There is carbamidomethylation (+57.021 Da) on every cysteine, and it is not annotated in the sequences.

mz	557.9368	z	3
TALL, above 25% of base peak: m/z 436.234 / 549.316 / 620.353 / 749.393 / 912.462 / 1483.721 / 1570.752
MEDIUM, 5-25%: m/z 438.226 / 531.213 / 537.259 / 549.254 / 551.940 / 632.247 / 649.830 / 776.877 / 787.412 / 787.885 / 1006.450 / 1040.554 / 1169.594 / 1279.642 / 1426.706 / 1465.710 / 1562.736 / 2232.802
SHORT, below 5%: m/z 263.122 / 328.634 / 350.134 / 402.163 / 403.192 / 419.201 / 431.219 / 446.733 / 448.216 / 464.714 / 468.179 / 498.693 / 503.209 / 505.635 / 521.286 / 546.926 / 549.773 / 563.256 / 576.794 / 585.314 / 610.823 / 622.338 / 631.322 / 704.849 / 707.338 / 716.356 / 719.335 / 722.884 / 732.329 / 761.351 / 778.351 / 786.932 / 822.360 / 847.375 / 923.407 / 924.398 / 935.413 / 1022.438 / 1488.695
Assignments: 436.23 (y3 +FNR), 549.32 (y4 +I), 620.35 (y5 +A), 749.39 (y6 +E), 912.46 (y7 +Y), 1040.55 (y8 +K), 1169.59 (y9 +E), 1426.71 (y11 +EQ), 1483.72 (y12 +G), 1570.75 (y13 +S), 503.21 (b5), 632.25 (b6 +E), 923.41 (b8 +KY), 419.20 (y3-NH3), 448.22 (y7-NH3++), 576.79 (y9-NH3++), 1279.64 (y10-H2O), 704.85 (y11-H2O++), 1465.71 (y12-H2O), 776.88 (y13-H2O++), 551.94 (parent-H2O+++), 402.16 (internal-SGEQ)
ID: TSGEQEKYEAIFNR
Estimated confidence: 0.99
Molecular formula: C72H110N20O26 | Theoretical neutral mass: 1670.7900 Da | Explained intensity: 73% | Cleavages seen: 10 of 13 | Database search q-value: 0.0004 | Precursor neutral mass: 1670.789 Da | Stretches of unproven order: E4-Q5, F12-R14

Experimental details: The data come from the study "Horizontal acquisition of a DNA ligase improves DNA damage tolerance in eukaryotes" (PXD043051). Sample: Adineta vaga. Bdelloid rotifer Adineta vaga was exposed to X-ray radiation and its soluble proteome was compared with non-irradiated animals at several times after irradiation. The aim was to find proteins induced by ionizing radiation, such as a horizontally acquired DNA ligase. Cleavage enzyme: trypsin. Spectrometer: timsTOF Pro.